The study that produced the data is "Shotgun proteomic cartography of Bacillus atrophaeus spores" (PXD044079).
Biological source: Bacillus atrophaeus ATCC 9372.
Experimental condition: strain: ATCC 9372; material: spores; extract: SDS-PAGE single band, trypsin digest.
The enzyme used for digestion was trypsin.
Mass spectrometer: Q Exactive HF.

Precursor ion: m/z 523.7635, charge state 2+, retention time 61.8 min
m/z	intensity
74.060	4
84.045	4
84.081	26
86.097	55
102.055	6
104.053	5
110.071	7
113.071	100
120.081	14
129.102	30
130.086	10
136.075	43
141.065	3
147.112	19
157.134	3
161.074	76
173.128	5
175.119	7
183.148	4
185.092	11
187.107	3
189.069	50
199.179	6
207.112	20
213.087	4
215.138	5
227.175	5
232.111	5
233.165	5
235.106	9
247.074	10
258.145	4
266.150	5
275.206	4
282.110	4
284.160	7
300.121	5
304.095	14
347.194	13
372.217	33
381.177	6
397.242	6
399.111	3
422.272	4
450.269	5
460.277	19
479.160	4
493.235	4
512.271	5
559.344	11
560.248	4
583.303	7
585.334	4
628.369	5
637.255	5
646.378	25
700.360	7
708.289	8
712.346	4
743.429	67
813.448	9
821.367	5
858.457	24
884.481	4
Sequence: GMDPSVLAEK (firm, 99%)
Monoisotopic mass: 1045.5114 Da; Error: +1.0 ppm; Matched intensity: 62%; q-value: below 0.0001; Measured neutral mass: 1045.512 Da; Residues the ladder does not order: G1-M2, A8-E9
Fragment ions:
74.060	4	?
84.045	4	immonium E-H2O
84.081	26	immonium K-NH3
86.097	55	immonium L/I
102.055	6	immonium E
104.053	5	immonium M
110.071	7	?
113.071	100	?
120.081	14	?
129.102	30	y1-H2O
130.086	10	y1-NH3
136.075	43	?
141.065	3	?
147.112	19	y1
157.134	3	?
161.074	76	a2
173.128	5	?
175.119	7	?
183.148	4	?
185.092	11	PS internal
187.107	3	SV internal
189.069	50	b2
199.179	6	?
207.112	20	?
213.087	4	DP internal
215.138	5	?
227.175	5	?
232.111	5	?
233.165	5	?
235.106	9	?
247.074	10	MD internal
258.145	4	y2-H2O
266.150	5	PSV-H2O internal
275.206	4	?
282.110	4	DPS-H2O internal
284.160	7	PSV internal
300.121	5	DPS internal
304.095	14	b3
347.194	13	y3
372.217	33	y7++
381.177	6	?
397.242	6	PSVL internal
399.111	3	?
422.272	4	?
450.269	5	?
460.277	19	y4
479.160	4	?
493.235	4	?
512.271	5	?
559.344	11	y5
560.248	4	?
583.303	7	?
585.334	4	?
628.369	5	y6-H2O
637.255	5	?
646.378	25	y6
700.360	7	?
708.289	8	?
712.346	4	?
743.429	67	y7
813.448	9	?
821.367	5	?
858.457	24	y8
884.481	4	?